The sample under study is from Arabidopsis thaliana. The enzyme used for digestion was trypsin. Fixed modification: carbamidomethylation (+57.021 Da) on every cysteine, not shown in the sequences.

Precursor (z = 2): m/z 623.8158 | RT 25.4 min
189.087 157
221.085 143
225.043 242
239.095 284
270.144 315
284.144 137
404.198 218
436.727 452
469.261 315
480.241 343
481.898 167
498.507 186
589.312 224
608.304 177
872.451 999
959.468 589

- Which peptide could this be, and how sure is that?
  TSVSPWGKPCK - almost certain

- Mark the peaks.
  - b2, 189.087
- b3-H2O, 270.144
- y3, 404.198
- y7 2+, 436.727
- y8 2+, 480.241
- y5, 589.312
- y7, 872.451
- y8, 959.468

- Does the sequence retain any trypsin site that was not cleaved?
  It has none.

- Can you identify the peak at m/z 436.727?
  For m/z 436.727, the assignment is y7 2+: the last 7 residues (PWGKPCK), charge 2+.

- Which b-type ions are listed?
  b2.